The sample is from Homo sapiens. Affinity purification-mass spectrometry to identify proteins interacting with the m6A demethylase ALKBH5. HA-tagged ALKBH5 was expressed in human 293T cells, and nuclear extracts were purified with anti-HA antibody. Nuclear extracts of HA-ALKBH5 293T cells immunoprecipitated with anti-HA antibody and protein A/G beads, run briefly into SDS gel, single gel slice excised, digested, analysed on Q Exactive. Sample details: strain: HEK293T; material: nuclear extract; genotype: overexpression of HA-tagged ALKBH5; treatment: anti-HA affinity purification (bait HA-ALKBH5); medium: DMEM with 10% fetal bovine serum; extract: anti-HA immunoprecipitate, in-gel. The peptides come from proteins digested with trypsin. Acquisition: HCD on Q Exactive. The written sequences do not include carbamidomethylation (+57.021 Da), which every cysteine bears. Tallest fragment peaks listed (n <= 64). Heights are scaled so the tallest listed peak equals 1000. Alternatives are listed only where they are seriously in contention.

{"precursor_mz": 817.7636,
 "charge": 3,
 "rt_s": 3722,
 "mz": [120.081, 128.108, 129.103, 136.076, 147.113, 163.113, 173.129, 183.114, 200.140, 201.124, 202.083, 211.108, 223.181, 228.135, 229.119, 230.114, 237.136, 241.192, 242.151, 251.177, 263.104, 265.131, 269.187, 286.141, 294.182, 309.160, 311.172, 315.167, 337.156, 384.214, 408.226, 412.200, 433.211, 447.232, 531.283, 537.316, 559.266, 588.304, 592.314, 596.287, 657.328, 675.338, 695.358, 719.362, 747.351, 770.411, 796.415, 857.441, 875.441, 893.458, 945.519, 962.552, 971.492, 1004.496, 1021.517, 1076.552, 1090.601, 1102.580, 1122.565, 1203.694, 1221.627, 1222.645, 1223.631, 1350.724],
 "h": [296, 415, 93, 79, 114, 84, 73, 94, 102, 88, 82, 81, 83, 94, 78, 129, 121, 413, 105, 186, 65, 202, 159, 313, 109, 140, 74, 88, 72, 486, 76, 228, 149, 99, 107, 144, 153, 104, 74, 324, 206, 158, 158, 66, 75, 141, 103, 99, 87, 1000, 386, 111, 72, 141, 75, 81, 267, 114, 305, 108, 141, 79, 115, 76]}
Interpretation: (+42.01)-LLDFGSLSNLQVTQPTVGMNFK
Certainty: 0.85
Other possibilities: other (confidence 0.15)
PTMs: acetylation on the N-terminus | Intensity explained: 66% | Bond coverage: 15 of 21 | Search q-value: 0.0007 | Precursor neutral mass: 2450.269 Da
Fragment ions: imm. F (120.081), a(1)+ (128.108), y(1)-H2O+ (129.103), y(1)+ (147.113), SL-CO internal (173.129), SL-H2O internal (183.114), NL-CO internal (200.140), SL internal (201.124), SN internal (202.083), NL internal (228.135), LD internal (229.119), TQ internal (230.114), a(2)+ (241.192), LQ internal (242.151), b(2)-H2O+ (251.177), DF internal (263.104), b(2)+ (269.187), y(2)+ (294.182), LSN internal (315.167), b(3)+ (384.214), y(3)+ (408.226), LDFG internal (433.211), y(8)++ (447.232), b(4)+ (531.283), b(5)+ (588.304), y(5)+ (596.287), b(6)-H2O+ (657.328), b(6)+ (675.338), y(6)+ (695.358), b(7)-H2O+ (770.411), b(8)-H2O+ (857.441), y(8)+ (893.458), b(9)-H2O+ (971.492), y(9)-NH3+ (1004.496), y(9)+ (1021.517), b(10)+ (1102.580), y(10)+ (1122.565), y(11)+ (1221.627)